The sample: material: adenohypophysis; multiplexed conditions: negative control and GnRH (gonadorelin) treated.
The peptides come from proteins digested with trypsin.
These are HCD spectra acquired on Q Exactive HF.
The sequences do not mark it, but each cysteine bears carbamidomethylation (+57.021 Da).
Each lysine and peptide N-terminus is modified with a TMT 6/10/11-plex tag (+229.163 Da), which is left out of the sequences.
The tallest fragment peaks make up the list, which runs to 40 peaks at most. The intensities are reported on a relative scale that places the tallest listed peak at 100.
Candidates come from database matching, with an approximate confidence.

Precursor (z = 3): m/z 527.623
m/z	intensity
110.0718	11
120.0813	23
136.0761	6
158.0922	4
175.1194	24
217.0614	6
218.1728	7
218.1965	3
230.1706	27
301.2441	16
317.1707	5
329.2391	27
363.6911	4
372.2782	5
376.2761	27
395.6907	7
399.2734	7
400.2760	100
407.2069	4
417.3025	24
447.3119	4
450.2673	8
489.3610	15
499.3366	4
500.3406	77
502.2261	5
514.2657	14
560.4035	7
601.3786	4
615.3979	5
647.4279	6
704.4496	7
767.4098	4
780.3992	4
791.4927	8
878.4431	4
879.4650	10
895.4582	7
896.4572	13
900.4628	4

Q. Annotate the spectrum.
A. y1 +K = 376.2761; y2 +L = 489.3610; y3 +A = 560.4035; y4 +S = 647.4279; y5 +G = 704.4496; y6 +S = 791.4927; b2 +M(+15.99)H = 514.2657; b4++ +FE = 395.6907; b2-CH4SO = 450.2673; b7-H2O++ = 502.2261; immonium H = 110.0718; immonium F = 120.0813; cleaved tag = 230.1706

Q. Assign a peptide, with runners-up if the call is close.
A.
- M(+15.99)HFESGSALK, 99%

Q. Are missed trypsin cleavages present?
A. No missed sites.

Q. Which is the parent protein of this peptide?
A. Ubiquitin carboxyl-terminal hydrolase isozyme L3 (Uchl3, Q91Y78), residues 111 to 120.

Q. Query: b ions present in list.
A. b2 and b4.